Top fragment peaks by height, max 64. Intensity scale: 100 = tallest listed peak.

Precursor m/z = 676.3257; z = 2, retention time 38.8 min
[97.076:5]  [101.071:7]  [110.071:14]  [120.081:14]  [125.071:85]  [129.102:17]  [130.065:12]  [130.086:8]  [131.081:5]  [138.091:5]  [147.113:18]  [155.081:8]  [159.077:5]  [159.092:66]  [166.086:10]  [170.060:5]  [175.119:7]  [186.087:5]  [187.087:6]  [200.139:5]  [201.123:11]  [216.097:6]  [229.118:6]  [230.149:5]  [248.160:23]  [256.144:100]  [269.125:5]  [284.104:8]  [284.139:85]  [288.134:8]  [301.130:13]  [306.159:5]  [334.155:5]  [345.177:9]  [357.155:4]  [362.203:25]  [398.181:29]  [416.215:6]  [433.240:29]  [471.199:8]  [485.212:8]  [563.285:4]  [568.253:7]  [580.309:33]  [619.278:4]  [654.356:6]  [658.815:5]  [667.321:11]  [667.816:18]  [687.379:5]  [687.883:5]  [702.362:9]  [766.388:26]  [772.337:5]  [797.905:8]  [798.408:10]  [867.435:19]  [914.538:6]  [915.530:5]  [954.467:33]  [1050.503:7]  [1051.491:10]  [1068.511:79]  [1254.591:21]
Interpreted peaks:
y1 147.113
y2 248.160
y3 362.203
y4 433.240
y5 580.309
y6 766.388
y7 867.435
y8 954.467
y9 1068.511
y10 1254.591
b2 284.139
b3 398.181
b4 485.212
b6 772.337
y1-H2O 129.102
y1-NH3 130.086
y2-H2O 230.149
y3-NH3 345.177
y4-NH3 416.215
y5-NH3 563.285
y9-H2O 1050.503
y9-NH3 1051.491
b5-H2O 568.253
a2 256.144
precursor-H2O++ 667.321
precursor-NH3++ 667.816
internal-AN 186.087
internal-NT 216.097
internal-TW 288.134
internal-WN 301.130
internal-WF-CO 306.159
internal-WF 334.155
Imm-F 120.081
Imm-W 159.092
Suggested sequence: PWNSTWFANTK
Assignment confidence: 99%
Molecular formula: C64H86N16O17
Mass error: +0.9 ppm
Intensity explained: 73%
Neutral mass: 1350.637 Da

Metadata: Sample conditions: method: data-dependent acquisition. The peptides result from digestion with trypsin. Fragmented using HCD.